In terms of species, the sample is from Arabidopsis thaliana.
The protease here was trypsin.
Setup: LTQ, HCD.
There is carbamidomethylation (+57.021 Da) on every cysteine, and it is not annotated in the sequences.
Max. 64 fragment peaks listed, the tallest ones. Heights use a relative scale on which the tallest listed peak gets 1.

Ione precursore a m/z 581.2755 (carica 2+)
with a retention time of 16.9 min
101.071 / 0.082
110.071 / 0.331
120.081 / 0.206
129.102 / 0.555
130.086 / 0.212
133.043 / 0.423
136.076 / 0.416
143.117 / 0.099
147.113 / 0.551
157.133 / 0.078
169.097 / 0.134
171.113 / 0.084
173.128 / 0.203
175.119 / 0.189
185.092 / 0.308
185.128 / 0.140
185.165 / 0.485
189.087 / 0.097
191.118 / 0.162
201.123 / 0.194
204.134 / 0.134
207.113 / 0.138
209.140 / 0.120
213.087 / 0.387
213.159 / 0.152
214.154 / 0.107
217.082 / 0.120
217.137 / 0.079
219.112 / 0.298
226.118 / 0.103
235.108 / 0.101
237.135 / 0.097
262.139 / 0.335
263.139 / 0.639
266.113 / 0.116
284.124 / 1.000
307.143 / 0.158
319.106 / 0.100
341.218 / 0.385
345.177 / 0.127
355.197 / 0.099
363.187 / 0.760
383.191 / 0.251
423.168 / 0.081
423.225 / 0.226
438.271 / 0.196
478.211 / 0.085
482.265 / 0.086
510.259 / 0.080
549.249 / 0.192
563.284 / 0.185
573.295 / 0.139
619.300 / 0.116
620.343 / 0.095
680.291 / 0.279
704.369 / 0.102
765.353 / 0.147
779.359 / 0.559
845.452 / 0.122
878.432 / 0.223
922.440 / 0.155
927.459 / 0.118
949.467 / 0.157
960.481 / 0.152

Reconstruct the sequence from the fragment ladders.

The precursor is at m/z 581.2755, its charge is 2+, and its neutral mass is 1160.536 Da.

y series, read from the C-terminus, starting from water plus a proton (19.018):
y1 147.113: +128.095 = K
y3 363.187: +216.074 = perhaps D + T, or E + S (order unknown)
y4 478.211: +115.024 = D
y5 549.249: +71.038 = A
y6 680.291: +131.042 = M
y7 779.359: +99.068 = V
y8 878.432: +99.073 = V
y9 949.467: +71.035 = A
From the final y ion to the whole peptide (MH+): 212.08 = perhaps D + P (order unknown)

Series: b; read from: N-terminus; start: a proton (1.007):
b2 213.087: +212.080 = perhaps D + P (order unknown)
b3 284.124: +71.037 = A
b4 383.191: +99.067 = V
b5 482.265: +99.074 = V

The steps fix {212.080}AVVMAD{216.074}K, where a mass stands for residues that they leave open.

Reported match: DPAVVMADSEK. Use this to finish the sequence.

DP accounts for the 212.080 gap (calc. 212.080).
SE accounts for the 216.074 gap (calc. 216.075).
Total: 1160.538 Da calculated, 1160.536 Da from the precursor.

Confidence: secure, 99%
Identified fragments:
y1-H2O 129.102
y1-NH3 130.086
y1 147.113
a2 185.092
b2 213.087
b3-H2O 266.113
b3 284.124
y3-H2O 345.177
a4 355.197
y3 363.187
b4 383.191
y4 478.211
b5 482.265
y5 549.249
y6 680.291
y7 779.359
y8 878.432
y9 949.467